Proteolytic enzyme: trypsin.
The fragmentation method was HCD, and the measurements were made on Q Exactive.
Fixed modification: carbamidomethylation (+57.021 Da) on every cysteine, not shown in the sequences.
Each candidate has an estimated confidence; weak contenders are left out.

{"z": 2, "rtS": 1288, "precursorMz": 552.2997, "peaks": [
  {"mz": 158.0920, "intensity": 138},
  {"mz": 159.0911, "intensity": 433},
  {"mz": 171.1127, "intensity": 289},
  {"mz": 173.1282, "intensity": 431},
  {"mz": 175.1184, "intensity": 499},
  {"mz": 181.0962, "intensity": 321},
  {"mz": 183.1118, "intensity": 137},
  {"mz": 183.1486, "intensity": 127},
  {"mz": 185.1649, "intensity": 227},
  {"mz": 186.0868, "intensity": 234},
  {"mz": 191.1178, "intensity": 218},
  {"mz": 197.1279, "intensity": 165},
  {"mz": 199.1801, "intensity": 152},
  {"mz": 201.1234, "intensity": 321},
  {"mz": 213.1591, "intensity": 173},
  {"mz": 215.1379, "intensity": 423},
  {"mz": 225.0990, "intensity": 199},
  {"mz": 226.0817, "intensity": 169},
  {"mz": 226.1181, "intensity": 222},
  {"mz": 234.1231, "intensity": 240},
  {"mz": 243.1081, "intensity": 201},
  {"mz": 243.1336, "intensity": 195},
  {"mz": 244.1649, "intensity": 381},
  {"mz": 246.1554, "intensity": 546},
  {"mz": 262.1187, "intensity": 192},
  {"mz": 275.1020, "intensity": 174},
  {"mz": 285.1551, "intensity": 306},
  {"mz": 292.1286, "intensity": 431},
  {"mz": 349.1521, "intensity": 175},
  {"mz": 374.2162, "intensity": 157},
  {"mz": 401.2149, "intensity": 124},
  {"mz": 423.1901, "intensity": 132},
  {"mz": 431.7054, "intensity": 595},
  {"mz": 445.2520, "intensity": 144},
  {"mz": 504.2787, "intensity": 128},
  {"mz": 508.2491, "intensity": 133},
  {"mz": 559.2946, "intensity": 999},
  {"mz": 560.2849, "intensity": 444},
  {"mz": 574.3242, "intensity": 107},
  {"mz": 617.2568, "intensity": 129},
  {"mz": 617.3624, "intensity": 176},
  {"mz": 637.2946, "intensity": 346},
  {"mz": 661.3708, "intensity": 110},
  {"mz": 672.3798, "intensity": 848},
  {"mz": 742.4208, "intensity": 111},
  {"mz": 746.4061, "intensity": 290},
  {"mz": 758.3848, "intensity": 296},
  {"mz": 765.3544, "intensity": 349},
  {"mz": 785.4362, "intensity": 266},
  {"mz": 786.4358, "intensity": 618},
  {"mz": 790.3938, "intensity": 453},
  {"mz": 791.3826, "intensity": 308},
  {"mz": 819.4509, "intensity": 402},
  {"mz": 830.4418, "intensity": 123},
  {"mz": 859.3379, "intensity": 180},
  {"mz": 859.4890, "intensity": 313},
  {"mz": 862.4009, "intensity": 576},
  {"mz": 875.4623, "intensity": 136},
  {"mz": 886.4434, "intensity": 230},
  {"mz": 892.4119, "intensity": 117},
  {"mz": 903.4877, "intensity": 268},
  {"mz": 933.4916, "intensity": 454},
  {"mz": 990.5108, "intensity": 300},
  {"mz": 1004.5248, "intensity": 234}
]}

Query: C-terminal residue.
The residue is arginine (R).

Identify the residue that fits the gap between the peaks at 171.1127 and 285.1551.
They sit 114.0424 apart, and that matches asparagine (N) (residue mass 114.0429).

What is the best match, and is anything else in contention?
VANFINAAGAR
Probability correct: 99%

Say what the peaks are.
175.1184: y1
246.1554: y2
374.2162: y4
445.2520: y5
559.2946: y6
672.3798: y7
819.4509: y8
933.4916: y9
1004.5248: y10
171.1127: b2
285.1551: b3
158.0920: y1-NH3

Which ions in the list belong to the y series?
y1, y2, y4, y5, y6, y7, y8, y9 and y10.

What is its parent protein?
cysteine desulfurase (LOC104232356, A0A1U7X2E5, Nicotiana sylvestris), residues 138 to 148; it is shared, with other genes numbering 1.

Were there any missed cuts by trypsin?
No.